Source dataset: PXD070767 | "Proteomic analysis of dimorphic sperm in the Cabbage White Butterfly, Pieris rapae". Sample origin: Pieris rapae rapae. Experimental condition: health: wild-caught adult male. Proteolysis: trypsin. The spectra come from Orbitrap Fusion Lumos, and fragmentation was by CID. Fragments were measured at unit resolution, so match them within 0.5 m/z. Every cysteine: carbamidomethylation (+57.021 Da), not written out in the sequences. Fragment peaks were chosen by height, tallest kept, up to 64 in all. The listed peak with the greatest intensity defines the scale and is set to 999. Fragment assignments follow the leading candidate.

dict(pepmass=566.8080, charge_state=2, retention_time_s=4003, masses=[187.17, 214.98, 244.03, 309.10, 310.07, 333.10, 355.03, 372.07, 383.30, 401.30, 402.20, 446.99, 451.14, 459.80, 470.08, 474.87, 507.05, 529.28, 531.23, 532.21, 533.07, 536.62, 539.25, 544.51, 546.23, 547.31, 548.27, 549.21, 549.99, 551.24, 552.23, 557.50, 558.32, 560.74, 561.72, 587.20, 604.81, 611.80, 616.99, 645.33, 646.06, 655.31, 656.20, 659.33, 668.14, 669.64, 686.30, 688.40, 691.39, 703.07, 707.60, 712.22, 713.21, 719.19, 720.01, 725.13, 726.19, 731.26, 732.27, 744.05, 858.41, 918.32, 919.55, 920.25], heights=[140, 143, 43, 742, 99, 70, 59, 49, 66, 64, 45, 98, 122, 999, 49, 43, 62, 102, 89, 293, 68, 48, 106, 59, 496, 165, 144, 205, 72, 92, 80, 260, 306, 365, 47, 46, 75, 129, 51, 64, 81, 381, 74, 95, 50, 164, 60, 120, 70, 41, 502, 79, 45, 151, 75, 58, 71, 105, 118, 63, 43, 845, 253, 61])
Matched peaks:
- y3, 333.10
- y4, 446.99
- y5, 546.23
- y6, 645.33
- y7, 732.27
- y8, 918.32
- y8++, 459.80
- b2, 214.98
- b3, 401.30
- b5, 587.20
- b6, 686.30
- b4-H2O, 470.08
- b6-H2O, 668.14
- a2, 187.17
- precursor-H2O++, 557.50
- y5 isotope, 547.31
Peptide: TIWSVVNSAR
Conf.: near certain, 99%
Not ruled out: -
Elemental formula: C50H81N15O15
Theoretical neutral mass: 1131.6037 Da
Error: -1.9 ppm
Matched intensity: 37%
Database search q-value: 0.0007
Neutral mass: 1131.601 Da
Order not fixed by the main ion series: T1-I2, S8-R10